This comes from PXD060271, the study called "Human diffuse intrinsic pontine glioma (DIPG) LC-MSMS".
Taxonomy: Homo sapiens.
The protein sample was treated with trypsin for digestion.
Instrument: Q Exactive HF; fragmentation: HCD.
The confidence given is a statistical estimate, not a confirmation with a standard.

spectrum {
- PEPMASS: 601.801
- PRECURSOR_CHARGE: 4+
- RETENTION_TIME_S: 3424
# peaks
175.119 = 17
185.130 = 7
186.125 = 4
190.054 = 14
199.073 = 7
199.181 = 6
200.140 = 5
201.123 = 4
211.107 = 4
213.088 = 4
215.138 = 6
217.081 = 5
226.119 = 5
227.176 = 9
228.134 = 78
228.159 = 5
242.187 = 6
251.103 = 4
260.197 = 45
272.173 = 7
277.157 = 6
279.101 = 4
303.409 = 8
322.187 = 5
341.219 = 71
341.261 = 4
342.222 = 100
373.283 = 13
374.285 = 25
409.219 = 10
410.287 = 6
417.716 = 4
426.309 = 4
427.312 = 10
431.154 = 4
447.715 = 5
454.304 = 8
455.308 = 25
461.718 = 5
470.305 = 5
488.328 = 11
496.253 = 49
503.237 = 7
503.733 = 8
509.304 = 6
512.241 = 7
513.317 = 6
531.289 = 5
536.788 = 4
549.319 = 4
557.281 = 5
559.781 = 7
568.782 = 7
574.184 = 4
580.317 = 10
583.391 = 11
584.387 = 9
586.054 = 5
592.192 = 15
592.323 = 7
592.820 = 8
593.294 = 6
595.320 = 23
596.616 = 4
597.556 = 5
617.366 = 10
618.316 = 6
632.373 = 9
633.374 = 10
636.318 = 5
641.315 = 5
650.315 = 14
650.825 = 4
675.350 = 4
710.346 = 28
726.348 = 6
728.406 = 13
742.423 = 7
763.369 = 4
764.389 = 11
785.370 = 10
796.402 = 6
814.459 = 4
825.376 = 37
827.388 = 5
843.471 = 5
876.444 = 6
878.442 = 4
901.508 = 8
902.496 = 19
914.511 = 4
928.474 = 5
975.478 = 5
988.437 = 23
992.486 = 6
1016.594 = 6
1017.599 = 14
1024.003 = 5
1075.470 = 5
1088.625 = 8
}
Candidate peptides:
1. (+42.01)-M(+15.99)DIRPNHTIYINNM(+15.99)NDKIK | 90%
Chemical formula: C102H166N30O33S2
Intensity explained: 14%
From protein: U2 small nuclear ribonucleoprotein B'' (SNRPB2, P08579)
Protein positions: 1-19
Species: Homo sapiens
Measured neutral mass: 2403.175 Da
Order taken from the database: D2-N6, N13-M14, N15-K17, I18-K19
Interpreted peaks:
ion	m/z
y(2) +IK	260.20
y(5) +NDK	617.37
y(7) +NM(+15.99)	878.44
y(8) +N	992.49
b(1) +(+42.01)-M(+15.99)	190.05
b(6)	785.37
b(7)^2+ +H	461.72
b(8)^2+ +T	512.24
b(9)^2+ +I	568.78
b(10)^2+ +Y	650.32
b(14)^3+	596.62
y(2)-18	242.19
b(8)-18^2+	503.24
b(8)-17^2+	503.73
b(9)-18^2+	559.78
b(10)-18^2+	641.32